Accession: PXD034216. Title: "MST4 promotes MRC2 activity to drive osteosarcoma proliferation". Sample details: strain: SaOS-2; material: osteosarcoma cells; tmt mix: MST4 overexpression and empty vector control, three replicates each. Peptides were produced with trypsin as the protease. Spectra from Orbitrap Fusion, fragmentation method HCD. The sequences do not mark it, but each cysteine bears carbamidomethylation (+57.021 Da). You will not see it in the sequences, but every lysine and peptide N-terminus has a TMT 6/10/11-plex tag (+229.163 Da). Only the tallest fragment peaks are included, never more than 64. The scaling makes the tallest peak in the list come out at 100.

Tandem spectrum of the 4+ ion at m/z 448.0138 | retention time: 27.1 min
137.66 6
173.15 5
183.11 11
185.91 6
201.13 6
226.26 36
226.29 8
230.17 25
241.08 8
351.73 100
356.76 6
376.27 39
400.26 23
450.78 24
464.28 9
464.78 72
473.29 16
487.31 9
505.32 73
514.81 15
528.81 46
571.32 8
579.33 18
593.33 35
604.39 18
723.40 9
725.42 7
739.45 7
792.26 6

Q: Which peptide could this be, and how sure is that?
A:
1) KDPEQEVEK - 0.99

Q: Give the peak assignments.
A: cleaved tag 230.17, b2(2+) 351.73, y1 376.27, b3(2+) 400.26, b4(2+) 464.78, y2-H2O 487.31, y2 505.32, b5(2+) 528.81, b6(2+) 593.33, y3 604.39

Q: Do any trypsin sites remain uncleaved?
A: 1 (after K1).

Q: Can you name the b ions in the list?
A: b2, b3, b4, b5 and b6.